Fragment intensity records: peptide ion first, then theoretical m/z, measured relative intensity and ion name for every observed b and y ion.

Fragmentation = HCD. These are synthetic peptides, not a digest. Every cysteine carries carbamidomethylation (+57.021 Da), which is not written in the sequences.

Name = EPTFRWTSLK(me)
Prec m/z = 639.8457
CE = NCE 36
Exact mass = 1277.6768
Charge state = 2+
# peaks
m/z 161.1284 int 41 assignment y1; m/z 227.1026 int 2 assignment b2; m/z 274.2125 int 10 assignment y2; m/z 361.2445 int 9 assignment y3; m/z 462.2922 int 8 assignment y4; m/z 476.2742 int 2 assignment y7²⁺;
m/z 526.7980 int 4 assignment y8²⁺; m/z 575.3244 int 100 assignment y9²⁺; m/z 648.3715 int 15 assignment y5; m/z 804.4727 int 2 assignment y6; m/z 918.4468 int 2 assignment b7; m/z 951.5411 int 3 assignment y7;
m/z 1005.4789 int 8 assignment b8; m/z 1052.5887 int 7 assignment y8; m/z 1118.5629 int 9 assignment b9; m/z 1149.6415 int 2 assignment y9
$$$$

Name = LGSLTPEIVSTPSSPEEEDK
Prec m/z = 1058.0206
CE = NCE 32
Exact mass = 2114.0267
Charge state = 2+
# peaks
m/z 147.1128 int 3 assignment y1; m/z 171.1128 int 7 assignment b2; m/z 258.1448 int 27 assignment b3; m/z 262.1397 int 6 assignment y2; m/z 371.2289 int 4 assignment b4; m/z 391.1823 int 4 assignment y3;
m/z 472.2766 int 16 assignment b5; m/z 520.2249 int 10 assignment y4; m/z 569.3293 int 2 assignment b6; m/z 649.2675 int 2 assignment y5; m/z 698.3719 int 6 assignment b7; m/z 746.3203 int 51 assignment y6;
m/z 811.4560 int 5 assignment b8; m/z 822.3860 int 7 assignment y15²⁺; m/z 833.3523 int 16 assignment y7; m/z 910.5244 int 3 assignment b9; m/z 920.3843 int 6 assignment y8; m/z 1017.4371 int 100 assignment y9;
m/z 1118.4847 int 21 assignment y10; m/z 1205.5168 int 46 assignment y11; m/z 1304.5852 int 28 assignment y12; m/z 1417.6693 int 9 assignment y13; m/z 1546.7119 int 3 assignment y14; m/z 1643.7646 int 45 assignment y15;
m/z 1744.8124 int 3 assignment y16
$$$$

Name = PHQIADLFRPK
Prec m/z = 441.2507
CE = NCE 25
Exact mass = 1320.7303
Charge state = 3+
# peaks
m/z 147.1128 int 6 assignment y1; m/z 235.1190 int 58 assignment b2; m/z 238.6344 int 9 assignment b4²⁺; m/z 244.1656 int 10 assignment y2; m/z 274.1530 int 11 assignment b5²⁺; m/z 274.1712 int 10 assignment y4²⁺;
m/z 330.7132 int 56 assignment y5²⁺; m/z 331.6665 int 30 assignment b6²⁺; m/z 363.1775 int 24 assignment b3; m/z 388.2267 int 14 assignment y6²⁺; m/z 400.2667 int 22 assignment y3; m/z 423.7452 int 9 assignment y7²⁺;
m/z 476.2616 int 38 assignment b4; m/z 480.2873 int 9 assignment y8²⁺; m/z 539.7933 int 10 assignment b9²⁺; m/z 544.3166 int 29 assignment y9²⁺; m/z 547.2987 int 7 assignment b5; m/z 547.3351 int 100 assignment y4;
m/z 588.3196 int 4 assignment b10²⁺; m/z 612.8460 int 49 assignment y10²⁺; m/z 660.4191 int 33 assignment y5; m/z 662.3256 int 71 assignment b6; m/z 775.4461 int 53 assignment y6; m/z 846.4832 int 19 assignment y7;
m/z 959.5673 int 4 assignment y8; m/z 1087.6259 int 2 assignment y9
$$$$

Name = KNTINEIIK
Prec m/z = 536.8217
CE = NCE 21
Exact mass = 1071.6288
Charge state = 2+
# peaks
m/z 147.1128 int 27 assignment y1; m/z 243.1452 int 7 assignment b2; m/z 260.1969 int 14 assignment y2; m/z 344.1928 int 5 assignment b3; m/z 373.2809 int 9 assignment y3; m/z 407.2269 int 5 assignment b7²⁺;
m/z 457.2769 int 2 assignment b4; m/z 463.7689 int 5 assignment b8²⁺; m/z 472.7742 int 5 assignment y8²⁺; m/z 616.3665 int 11 assignment y5; m/z 700.3624 int 9 assignment b6; m/z 729.4505 int 9 assignment y6;
m/z 813.4465 int 18 assignment b7; m/z 830.4982 int 30 assignment y7; m/z 926.5306 int 25 assignment b8; m/z 944.5411 int 100 assignment y8
$$$$

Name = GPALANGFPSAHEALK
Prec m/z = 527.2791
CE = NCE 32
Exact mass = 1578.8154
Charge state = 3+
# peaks
m/z 147.1128 int 11 assignment y1; m/z 155.0815 int 44 assignment b2; m/z 226.1186 int 59 assignment b3; m/z 260.1969 int 3 assignment y2; m/z 299.1714 int 4 assignment y5²⁺; m/z 331.2340 int 5 assignment y3;
m/z 334.6899 int 1 assignment y6²⁺; m/z 339.2027 int 9 assignment b4; m/z 378.2060 int 1 assignment y7²⁺; m/z 410.2398 int 4 assignment b5; m/z 426.7323 int 69 assignment y8²⁺; m/z 460.2766 int 6 assignment y4;
m/z 500.2665 int 7 assignment y9²⁺; m/z 524.2827 int 3 assignment b6; m/z 528.7773 int 6 assignment y10²⁺; m/z 581.3042 int 5 assignment b7; m/z 585.7988 int 8 assignment y11²⁺; m/z 597.3355 int 8 assignment y5;
m/z 621.3173 int 14 assignment y12²⁺; m/z 668.3726 int 7 assignment y6; m/z 677.8593 int 7 assignment y13²⁺; m/z 713.3779 int 6 assignment y14²⁺; m/z 728.3726 int 1 assignment b8; m/z 755.4046 int 13 assignment y7;
m/z 852.4574 int 100 assignment y8; m/z 999.5258 int 4 assignment y9; m/z 1056.5472 int 7 assignment y10; m/z 1170.5902 int 3 assignment y11; m/z 1241.6273 int 2 assignment y12
$$$$

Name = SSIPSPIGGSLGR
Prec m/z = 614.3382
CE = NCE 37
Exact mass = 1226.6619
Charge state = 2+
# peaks
m/z 175.0713 int 6 assignment b2; m/z 175.1190 int 6 assignment y1; m/z 232.1404 int 2 assignment y2; m/z 288.1554 int 2 assignment b3; m/z 345.2245 int 2 assignment y3; m/z 378.7218 int 44 assignment y8²⁺;
m/z 432.2565 int 2 assignment y4; m/z 470.7642 int 15 assignment y10²⁺; m/z 489.2780 int 7 assignment y5; m/z 527.3062 int 1 assignment y11²⁺; m/z 546.2994 int 73 assignment y6; m/z 659.3835 int 20 assignment y7;
m/z 739.3985 int 6 assignment b8; m/z 756.4363 int 100 assignment y8; m/z 843.4683 int 22 assignment y9; m/z 940.5211 int 86 assignment y10
$$$$

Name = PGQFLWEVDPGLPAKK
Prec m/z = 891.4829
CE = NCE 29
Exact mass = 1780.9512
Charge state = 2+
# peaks
m/z 147.1128 int 8 assignment y1; m/z 155.0815 int 4 assignment b2; m/z 275.2078 int 5 assignment y2; m/z 283.1401 int 30 assignment b3; m/z 430.2085 int 26 assignment b4; m/z 443.2976 int 49 assignment y4;
m/z 543.2925 int 21 assignment b5; m/z 710.4559 int 100 assignment y7; m/z 729.3719 int 10 assignment b6; m/z 825.4828 int 11 assignment y8; m/z 858.4145 int 13 assignment b7; m/z 924.5513 int 12 assignment y9;
m/z 957.4828 int 7 assignment b8; m/z 1053.5939 int 21 assignment y10; m/z 1072.5098 int 35 assignment b9; m/z 1226.5841 int 4 assignment b11; m/z 1239.6732 int 33 assignment y11; m/z 1339.6681 int 10 assignment b12;
m/z 1352.7573 int 16 assignment y12; m/z 1499.8257 int 8 assignment y13
$$$$

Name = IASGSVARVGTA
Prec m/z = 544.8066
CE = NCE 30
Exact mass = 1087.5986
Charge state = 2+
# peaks
m/z 185.1284 int 48 assignment b2; m/z 191.1026 int 5 assignment y2; m/z 248.1241 int 2 assignment y3; m/z 272.1605 int 9 assignment b3; m/z 329.1819 int 15 assignment b4; m/z 371.7140 int 3 assignment b8²⁺;
m/z 452.7460 int 4 assignment y10²⁺; m/z 488.2645 int 4 assignment y11²⁺; m/z 503.2936 int 8 assignment y5; m/z 515.2824 int 8 assignment b6; m/z 574.3307 int 38 assignment y6; m/z 673.3992 int 17 assignment y7;
m/z 742.4206 int 5 assignment b8; m/z 760.4312 int 14 assignment y8; m/z 817.4526 int 23 assignment y9; m/z 841.4890 int 3 assignment b9; m/z 898.5105 int 3 assignment b10; m/z 904.4847 int 100 assignment y10;
m/z 975.5218 int 32 assignment y11
$$$$

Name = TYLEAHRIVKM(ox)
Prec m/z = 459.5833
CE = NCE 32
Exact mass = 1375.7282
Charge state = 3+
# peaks
m/z 166.0532 int 50 assignment y1; m/z 265.1183 int 29 assignment b2; m/z 294.1482 int 29 assignment y2; m/z 393.2166 int 5 assignment y3; m/z 400.2340 int 16 assignment y6²⁺; m/z 435.7525 int 39 assignment y7²⁺;
m/z 500.2738 int 42 assignment y8²⁺; m/z 506.3007 int 3 assignment y4; m/z 556.8159 int 100 assignment y9²⁺; m/z 606.3484 int 11 assignment b10²⁺; m/z 638.3475 int 18 assignment y10²⁺; m/z 662.4018 int 11 assignment y5;
m/z 799.4607 int 13 assignment y6; m/z 870.4978 int 18 assignment y7; m/z 999.5404 int 8 assignment y8
$$$$

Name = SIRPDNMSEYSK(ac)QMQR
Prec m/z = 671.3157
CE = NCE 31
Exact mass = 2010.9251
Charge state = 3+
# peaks
m/z 175.1190 int 33 assignment y1; m/z 201.1234 int 7 assignment b2; m/z 303.1775 int 14 assignment y2; m/z 407.6974 int 7 assignment b7²⁺; m/z 434.2180 int 26 assignment y3; m/z 451.2134 int 11 assignment b8²⁺;
m/z 491.7424 int 13 assignment y7²⁺; m/z 562.2766 int 57 assignment y4; m/z 569.3042 int 21 assignment b5; m/z 683.3471 int 53 assignment b6; m/z 732.3821 int 52 assignment y5; m/z 814.3876 int 22 assignment b7;
m/z 819.4141 int 100 assignment y6; m/z 901.4196 int 12 assignment b8; m/z 982.4775 int 57 assignment y7; m/z 1030.4623 int 76 assignment b9; m/z 1111.5200 int 10 assignment y8
$$$$

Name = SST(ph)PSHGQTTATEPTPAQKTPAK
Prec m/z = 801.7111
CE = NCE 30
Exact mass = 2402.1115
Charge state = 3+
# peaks
m/z 147.1128 int 6 assignment y1; m/z 175.0713 int 5 assignment b2; m/z 218.1499 int 2 assignment y2; m/z 315.2027 int 16 assignment y3; m/z 356.0854 int 8 assignment b3; m/z 416.2504 int 7 assignment y4;
m/z 420.7505 int 56 assignment y8²⁺; m/z 471.2744 int 4 assignment y9²⁺; m/z 519.8007 int 63 assignment y10²⁺; m/z 532.7059 int 5 assignment b10²⁺; m/z 544.3453 int 5 assignment y5; m/z 568.2244 int 4 assignment b11²⁺;
m/z 584.3220 int 6 assignment y11²⁺; m/z 618.7482 int 8 assignment b12²⁺; m/z 634.8459 int 6 assignment y12²⁺; m/z 670.3644 int 4 assignment y13²⁺; m/z 672.4039 int 5 assignment y6; m/z 677.2291 int 5 assignment b6;
m/z 720.8883 int 2 assignment y14²⁺; m/z 731.7960 int 2 assignment b14²⁺; m/z 743.4410 int 5 assignment y7; m/z 771.4121 int 2 assignment y15²⁺; m/z 835.4414 int 3 assignment y16²⁺; m/z 840.4938 int 82 assignment y8;
m/z 862.3091 int 7 assignment b8; m/z 863.9521 int 9 assignment y17²⁺; m/z 932.4816 int 8 assignment y18²⁺; m/z 941.5414 int 12 assignment y9; m/z 963.3568 int 4 assignment b9; m/z 975.9976 int 2 assignment y19²⁺;
m/z 1024.5240 int 16 assignment y20²⁺; m/z 1038.5942 int 100 assignment y10; m/z 1044.9653 int 5 assignment b20²⁺; m/z 1064.4044 int 2 assignment b10; m/z 1093.4917 int 6 assignment b21²⁺; m/z 1129.0103 int 2 assignment b22²⁺;
m/z 1135.4415 int 7 assignment b11; m/z 1167.6368 int 8 assignment y11; m/z 1236.4893 int 3 assignment b12; m/z 1268.6844 int 7 assignment y12; m/z 1339.7216 int 2 assignment y13; m/z 1365.5319 int 15 assignment b13
$$$$